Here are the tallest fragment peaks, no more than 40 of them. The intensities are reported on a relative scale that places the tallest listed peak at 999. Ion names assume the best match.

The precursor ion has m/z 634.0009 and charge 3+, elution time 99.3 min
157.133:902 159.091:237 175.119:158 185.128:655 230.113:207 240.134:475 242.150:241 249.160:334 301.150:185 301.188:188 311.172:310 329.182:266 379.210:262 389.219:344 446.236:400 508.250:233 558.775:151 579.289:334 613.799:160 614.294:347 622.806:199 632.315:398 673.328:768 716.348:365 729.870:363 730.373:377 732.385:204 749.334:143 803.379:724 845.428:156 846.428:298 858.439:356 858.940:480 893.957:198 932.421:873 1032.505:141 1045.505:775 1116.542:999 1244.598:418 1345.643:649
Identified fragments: 175.12 = y1 +R | 379.21 = y3 +GF | 508.25 = y4 +E | 579.29 = y5 +A | 716.35 = y6 +H | 803.38 = y7 +S | 932.42 = y8 +E | 1045.51 = y9 +L | 1116.54 = y10 +A | 558.78 = y10(2+) | 1244.60 = y11 +Q | 622.81 = y11(2+) | 1345.64 = y12 +T | 673.33 = y12(2+) | 729.87 = y13(2+) +L | 858.44 = y16(2+) +GSL | 893.96 = y17(2+) +A | 185.13 = b2 +LA | 242.15 = b3 +G | 329.18 = b4 +S | 613.80 = y11-18(2+) | 614.29 = y11-17(2+) | 311.17 = b4-18 | 157.13 = a2 | 301.19 = a4 | 230.11 = internal TQ | 301.15 = internal TQA | 730.37 = y13(2+) isotope | 858.94 = y16(2+) isotope
Sequence: LAGSLLTQALESHAEGFR (prob. 0.99)
Modified residues: none
Calculated monoisotopic mass: 1898.9850 Da
Share of listed intensity explained: 80%
Backbone bonds with an ion: 16 of 17
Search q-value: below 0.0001
Protein: Mannosyl-oligosaccharide glucosidase (MOGS, Q13724)
Neutral mass: 1898.981 Da
Stretches of unproven order: G16-F17

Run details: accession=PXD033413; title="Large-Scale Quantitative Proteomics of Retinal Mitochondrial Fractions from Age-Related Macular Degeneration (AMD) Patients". Species sampled: Homo sapiens. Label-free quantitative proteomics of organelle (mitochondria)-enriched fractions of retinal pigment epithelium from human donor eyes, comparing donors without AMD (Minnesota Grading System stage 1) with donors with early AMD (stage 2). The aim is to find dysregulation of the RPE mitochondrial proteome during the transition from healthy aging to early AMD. The sample: material: retinal pigment epithelium, organelle-enriched fraction; clinical group: early AMD (Minnesota Grading System stage 2). Digestion: trypsin. Recorded on Orbitrap Fusion Lumos.